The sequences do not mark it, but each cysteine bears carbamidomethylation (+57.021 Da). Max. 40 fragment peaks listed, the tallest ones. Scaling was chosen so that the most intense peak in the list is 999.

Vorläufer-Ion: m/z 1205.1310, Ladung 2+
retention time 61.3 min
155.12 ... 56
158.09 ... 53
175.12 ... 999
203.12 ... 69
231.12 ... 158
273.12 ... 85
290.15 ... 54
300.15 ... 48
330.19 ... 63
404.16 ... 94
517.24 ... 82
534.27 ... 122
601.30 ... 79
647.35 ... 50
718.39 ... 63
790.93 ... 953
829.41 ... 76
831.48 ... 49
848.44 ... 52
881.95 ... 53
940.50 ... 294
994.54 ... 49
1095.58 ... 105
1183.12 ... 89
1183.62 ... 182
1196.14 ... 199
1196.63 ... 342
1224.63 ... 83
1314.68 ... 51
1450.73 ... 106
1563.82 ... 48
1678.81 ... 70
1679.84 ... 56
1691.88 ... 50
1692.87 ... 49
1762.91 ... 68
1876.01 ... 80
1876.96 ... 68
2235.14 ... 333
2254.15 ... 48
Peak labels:
y1+ +R: 175.12
y2+ +D: 290.15
y4+ +LM: 534.27
y5+ +I: 647.35
y6+ +A: 718.39
y7+ +L: 831.48
y8+ +Y: 994.54
y9+ +T: 1095.58
y10+ +E: 1224.63
y13++ +ISR: 790.93
y14++ +D: 848.44
y16++ +AL: 940.50
b2+ +VM: 231.12
b3+ +V: 330.19
b6+ +AEA: 601.30
b8+ +LD: 829.41
b12+: 1314.68
b15+ +TYL: 1691.88
b16+ +A: 1762.91
b16++: 881.95
b17+ +I: 1876.01
b20+ +LMD: 2235.14
y1-NH3+: 158.09
y2-NH3+: 273.12
y3-NH3+: 404.16
y4-NH3+: 517.24
y12-NH3+: 1450.73
y13-NH3+: 1563.82
a2+: 203.12
parent-H2O++: 1196.14
parent-NH3++: 1196.63
internal VAE: 300.15
Proposed sequence: VMVAEALDISRETYLAILMDR
P(correct): 0.99
Mods: none
Molecular formula: C105H177N27O33S2
Monoisotopic mass: 2408.2444 Da
Precursor mass error: +1.3 ppm
Intensity explained: 89%
Backbone bonds with an ion: 15 of 20
Protein: Succinate--CoA ligase [GDP-forming] subunit beta, mitochondrial (SUCLG2, Q96I99)
Neutral mass: 2408.247 Da
Residues whose order the peaks leave open: V1-M2, A4-E5, I9-R11, L18-M19

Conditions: Sample from Homo sapiens. The protein sample was treated with trypsin for digestion. Fragmentation was carried out by HCD.